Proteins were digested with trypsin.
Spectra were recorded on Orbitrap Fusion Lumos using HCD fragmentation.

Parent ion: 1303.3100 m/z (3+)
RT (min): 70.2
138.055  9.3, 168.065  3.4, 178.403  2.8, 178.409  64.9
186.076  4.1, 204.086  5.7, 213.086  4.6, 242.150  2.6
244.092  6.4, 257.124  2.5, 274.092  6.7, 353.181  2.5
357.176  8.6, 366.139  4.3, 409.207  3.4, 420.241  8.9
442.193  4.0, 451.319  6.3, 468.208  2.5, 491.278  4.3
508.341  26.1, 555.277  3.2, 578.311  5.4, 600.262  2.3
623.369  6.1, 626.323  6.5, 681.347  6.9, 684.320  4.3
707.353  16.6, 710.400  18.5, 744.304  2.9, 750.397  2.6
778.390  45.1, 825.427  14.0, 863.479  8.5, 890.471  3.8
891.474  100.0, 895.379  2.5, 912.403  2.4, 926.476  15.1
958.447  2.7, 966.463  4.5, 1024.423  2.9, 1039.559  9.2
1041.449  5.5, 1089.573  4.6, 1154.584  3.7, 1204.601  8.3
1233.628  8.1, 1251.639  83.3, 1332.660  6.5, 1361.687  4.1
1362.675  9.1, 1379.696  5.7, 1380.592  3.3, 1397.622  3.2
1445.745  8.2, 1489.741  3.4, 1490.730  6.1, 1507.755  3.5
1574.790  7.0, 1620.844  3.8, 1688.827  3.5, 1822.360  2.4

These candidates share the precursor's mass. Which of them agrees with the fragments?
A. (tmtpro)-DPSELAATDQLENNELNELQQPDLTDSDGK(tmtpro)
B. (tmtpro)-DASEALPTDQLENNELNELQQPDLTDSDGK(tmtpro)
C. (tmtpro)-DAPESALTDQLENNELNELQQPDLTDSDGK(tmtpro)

Option: B; peptide: (tmtpro)-DASEALPTDQLENNELNELQQPDLTDSDGK(tmtpro). Ion types: b and y; matched: 20 for A, 25 for B and 21 for C.

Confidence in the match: 0.99
Peaks accounted for: 213.086 internal PD, 242.150 internal QL, 244.092 internal DQ, 257.124 internal QQ, 357.176 internal DQL, 420.241 b1, 442.193 internal PTDQ, 451.319 y1, 491.278 b2, 508.341 y2, 555.277 internal PTDQL, 578.311 b3, 623.369 y3, 626.323 y9^2+, 681.347 y10-H2O^2+, 684.320 internal PTDQLE, 707.353 b4, 710.400 y4, 750.397 a5, 778.390 b5, 825.427 y5, 863.479 a6, 891.474 b6, 926.476 y6, 1039.559 y7, 1089.573 b8, 1154.584 y8, 1204.601 b9, 1233.628 y9-H2O, 1251.639 y9, 1332.660 b10, 1361.687 y10-H2O, 1362.675 y10-NH3, 1379.696 y10, 1445.745 b11, 1489.741 y11-H2O, 1490.730 y11-NH3, 1507.755 y11, 1574.790 b12, 1620.844 y12, 1688.827 b13